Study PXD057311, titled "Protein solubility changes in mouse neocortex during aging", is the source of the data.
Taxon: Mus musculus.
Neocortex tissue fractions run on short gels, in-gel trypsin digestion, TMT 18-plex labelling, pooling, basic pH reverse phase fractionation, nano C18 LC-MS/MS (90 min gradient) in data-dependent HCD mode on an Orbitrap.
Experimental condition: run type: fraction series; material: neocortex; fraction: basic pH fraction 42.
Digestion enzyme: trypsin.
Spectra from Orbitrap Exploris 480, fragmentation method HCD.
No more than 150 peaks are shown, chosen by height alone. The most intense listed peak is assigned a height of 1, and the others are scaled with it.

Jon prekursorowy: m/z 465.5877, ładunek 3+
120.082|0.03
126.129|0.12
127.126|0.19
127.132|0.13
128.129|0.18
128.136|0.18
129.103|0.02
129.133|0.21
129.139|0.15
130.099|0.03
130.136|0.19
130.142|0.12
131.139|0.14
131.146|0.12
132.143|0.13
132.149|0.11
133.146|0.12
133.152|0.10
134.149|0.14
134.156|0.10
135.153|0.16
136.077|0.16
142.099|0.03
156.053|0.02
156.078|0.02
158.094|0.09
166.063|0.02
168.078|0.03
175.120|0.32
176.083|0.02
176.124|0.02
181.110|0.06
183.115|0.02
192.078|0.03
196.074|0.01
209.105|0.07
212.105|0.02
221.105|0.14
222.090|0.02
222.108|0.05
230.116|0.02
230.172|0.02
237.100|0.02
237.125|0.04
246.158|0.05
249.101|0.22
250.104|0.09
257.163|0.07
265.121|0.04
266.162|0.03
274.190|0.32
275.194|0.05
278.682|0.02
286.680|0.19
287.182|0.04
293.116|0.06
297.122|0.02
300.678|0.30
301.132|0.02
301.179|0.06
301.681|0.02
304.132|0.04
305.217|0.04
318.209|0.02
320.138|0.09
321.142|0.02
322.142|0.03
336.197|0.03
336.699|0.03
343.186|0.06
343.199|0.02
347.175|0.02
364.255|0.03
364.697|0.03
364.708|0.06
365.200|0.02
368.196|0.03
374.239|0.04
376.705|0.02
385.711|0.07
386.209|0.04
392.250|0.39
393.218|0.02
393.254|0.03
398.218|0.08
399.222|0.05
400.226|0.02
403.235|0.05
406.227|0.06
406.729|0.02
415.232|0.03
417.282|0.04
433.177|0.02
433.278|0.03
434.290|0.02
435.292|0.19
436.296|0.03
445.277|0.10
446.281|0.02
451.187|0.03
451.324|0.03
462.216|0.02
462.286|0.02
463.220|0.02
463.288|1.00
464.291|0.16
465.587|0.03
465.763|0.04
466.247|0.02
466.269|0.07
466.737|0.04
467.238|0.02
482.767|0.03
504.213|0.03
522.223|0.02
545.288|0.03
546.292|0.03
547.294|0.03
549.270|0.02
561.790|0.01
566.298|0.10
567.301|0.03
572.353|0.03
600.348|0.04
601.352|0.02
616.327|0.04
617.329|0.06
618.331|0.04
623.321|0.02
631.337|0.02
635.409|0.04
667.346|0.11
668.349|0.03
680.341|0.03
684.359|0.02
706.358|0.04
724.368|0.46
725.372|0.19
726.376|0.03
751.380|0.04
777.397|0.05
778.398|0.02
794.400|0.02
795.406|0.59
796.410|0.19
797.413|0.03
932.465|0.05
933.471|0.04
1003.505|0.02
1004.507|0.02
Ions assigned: y1 +R at 175.120 | y2 +V at 274.190 | y3 +E at 403.235 | y4 +Y at 566.298 | y5 +T at 667.346 | y6 +G at 724.368 | y7 +A at 795.406 | y8 +H at 932.465 | y9 +A at 1003.505 | b1 +[+304.2071]-S at 392.250 | b2 +A at 463.288 | b3 +H at 600.348 | b3++ at 300.678 | b4++ +A at 336.197 | b5++ +G at 364.708 | b6++ +T at 415.232 | y1-NH3 at 158.094 | y2-NH3 at 257.163 | y4-NH3 at 549.270 | y6-H2O at 706.358 | y7-H2O at 777.397 | b2-H2O at 445.277 | b6-H2O++ at 406.227 | a1 at 364.255 | a2 at 435.292 | a3 at 572.353 | precursor+++ at 465.587 | int AH-CO at 181.110 | int AH at 209.105 | int AGT-H2O at 212.105 | int AGT at 230.116 | int TY-CO at 237.125 | int TY at 265.121 | int YE at 293.116 | int GTY-H2O at 304.132 | int GTY at 322.142 | int GTYE at 451.187 | Imm-Y at 136.077 | intact tag at 305.217 | reporter at 126.129 | reporter at 127.126 | reporter at 127.132 | reporter at 128.129 | reporter at 128.136 | reporter at 129.133 | reporter at 129.139 | reporter at 130.136 | reporter at 130.142 | reporter at 131.139 | reporter at 131.146 | reporter at 132.143 | reporter at 132.149 | reporter at 133.146 | reporter at 133.152 | reporter at 134.149 | reporter at 134.156 | reporter at 135.153 | y1 M+1 at 176.124 | y2 M+1 at 275.194 | b3++ M+1 at 301.179 | b3++ M+2 at 301.681 | b4++ M+1 at 336.699 | b1 M+1 at 393.254 | b6-H2O++ M+1 at 406.729 | a2 M+1 at 436.296 | b2-H2O M+1 at 446.281 | b2 M+1 at 464.291 | y4 M+1 at 567.301 | b3 M+1 at 601.352 | y5 M+1 at 668.349 | y6 M+1 at 725.372 | y6 M+2 at 726.376 | y7-H2O M+1 at 778.398 | y7 M+1 at 796.410 | y7 M+2 at 797.413 | y8 M+1 at 933.471 | y9 M+1 at 1004.507
Top hit: [+304.2071]-SAHAGTYEVR
Posterior probability: 0.99
Mods: a TMTpro tag on the N-terminus
Molecular formula: C54[13C]7H96N16[15N]2O19
Monoisotopic mass: 1393.7275 Da
Mass error: +9.9 ppm
Intensity explained: 77%
Cleavages seen: 9 of 9
Source protein: Translocon-associated protein subunit delta (Ssr4, Q62186)
Protein positions: 95-104